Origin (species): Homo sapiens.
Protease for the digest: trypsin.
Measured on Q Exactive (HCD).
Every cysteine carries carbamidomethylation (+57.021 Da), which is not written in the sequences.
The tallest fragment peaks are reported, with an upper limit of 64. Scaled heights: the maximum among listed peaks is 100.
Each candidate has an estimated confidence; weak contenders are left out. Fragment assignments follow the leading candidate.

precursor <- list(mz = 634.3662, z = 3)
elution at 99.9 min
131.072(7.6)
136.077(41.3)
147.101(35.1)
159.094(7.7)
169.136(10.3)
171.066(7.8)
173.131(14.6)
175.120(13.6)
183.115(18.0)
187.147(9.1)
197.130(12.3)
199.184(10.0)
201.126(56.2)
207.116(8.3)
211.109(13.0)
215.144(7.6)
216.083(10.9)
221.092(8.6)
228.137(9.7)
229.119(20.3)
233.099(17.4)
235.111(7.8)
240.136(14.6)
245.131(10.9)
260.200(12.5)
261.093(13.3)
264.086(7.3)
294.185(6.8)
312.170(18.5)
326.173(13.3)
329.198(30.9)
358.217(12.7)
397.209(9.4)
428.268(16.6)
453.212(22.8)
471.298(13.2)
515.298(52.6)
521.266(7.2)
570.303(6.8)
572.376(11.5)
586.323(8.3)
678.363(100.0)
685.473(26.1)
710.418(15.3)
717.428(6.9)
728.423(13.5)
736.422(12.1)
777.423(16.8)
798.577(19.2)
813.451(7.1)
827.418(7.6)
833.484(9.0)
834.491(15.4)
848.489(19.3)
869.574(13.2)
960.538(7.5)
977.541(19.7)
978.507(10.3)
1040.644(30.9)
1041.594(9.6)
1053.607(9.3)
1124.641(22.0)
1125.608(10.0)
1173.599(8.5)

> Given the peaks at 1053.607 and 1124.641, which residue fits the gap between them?
The step is 71.034; alanine (A) has residue mass 71.037 and matches it.

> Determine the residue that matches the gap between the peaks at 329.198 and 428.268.
Delta = 99.070; match: valine (V) (residue mass 99.068).

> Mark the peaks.
136.077 (imm(Y)), 175.120 (y1+), 240.136 (b2-H2O+), 312.170 (y3-NH3+), 326.173 (internal PVE), 329.198 (y3+), 358.217 (internal PFL), 397.209 (internal PVEA), 428.268 (y4+), 471.298 (internal PFLL), 515.298 (y5+), 678.363 (y6+), 710.418 (b6-H2O+), 728.423 (b6+), 777.423 (y7+), 813.451 (y15-H2O++), 1053.607 (b9+), 1124.641 (b10+)

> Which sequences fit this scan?
#1 EKPFLLPVEAVYSVPGR (confidence 99%)

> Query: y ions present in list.
y1, y3, y4, y5, y6 and y7.

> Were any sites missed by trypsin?
The peptide contains none.

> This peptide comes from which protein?
Elongation factor Tu, mitochondrial (TUFM, P49411), residues 258 to 274.

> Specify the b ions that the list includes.
b6, b9 and b10.